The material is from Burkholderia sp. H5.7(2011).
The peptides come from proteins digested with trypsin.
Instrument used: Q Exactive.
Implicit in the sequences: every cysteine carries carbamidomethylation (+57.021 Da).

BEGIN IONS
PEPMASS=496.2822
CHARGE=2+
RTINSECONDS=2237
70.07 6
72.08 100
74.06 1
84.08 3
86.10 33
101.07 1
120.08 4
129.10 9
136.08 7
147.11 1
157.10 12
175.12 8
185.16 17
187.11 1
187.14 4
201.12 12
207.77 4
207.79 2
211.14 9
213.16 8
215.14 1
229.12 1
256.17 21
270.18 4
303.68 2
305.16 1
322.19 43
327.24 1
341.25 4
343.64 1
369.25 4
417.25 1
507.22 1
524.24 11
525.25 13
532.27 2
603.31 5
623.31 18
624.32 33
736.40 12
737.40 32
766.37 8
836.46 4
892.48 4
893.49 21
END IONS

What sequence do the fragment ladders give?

Precursor at m/z 496.2822 and 2+, hence neutral mass 990.550 Da.

y series, C-terminal end first, starting from the mass of water plus a proton (19.018):
y1 175.12: +156.10 = R
y2 322.19: +147.07 = F
y4 524.24: +202.05 = a gap that could be D + S
y5 623.31: +99.07 = V
y6 736.40: +113.09 = L/I
y8 892.48: +156.08 = a gap that could be G + V
Last y ion to MH+: 99.08 = V

b ladder (N-terminus first), start = proton (1.007):
b ion 157.10: +156.09 = a gap that could be R, or G + V
b ion 256.17: +99.07 = V
b ion 369.25: +113.08 = L/I

From b 157.10, y 892.48 and the neutral mass: 57.02 = G

Together the steps give VGVLV<202.05>FR, with each open stretch written as its mass. L stands for leucine or isoleucine, which have the same mass.

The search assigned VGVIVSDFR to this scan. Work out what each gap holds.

Gap 202.05 -> SD (202.059)
The whole peptide comes to 990.550 Da, against 990.550 measured.

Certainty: 99%
Fragment annotation:
Imm-V	72.08
Imm-L/I	86.10
Imm-F	120.08
a2	129.10
b2	157.10
y1	175.12
internal VI-CO	185.16
internal VS	187.11
internal VI	213.16
b3	256.17
internal GVI	270.18
y2-NH3	305.16
y2	322.19
a4	341.25
b4	369.25
y4-NH3	507.22
y4	524.24
y5	623.31
y6	736.40
y8	892.48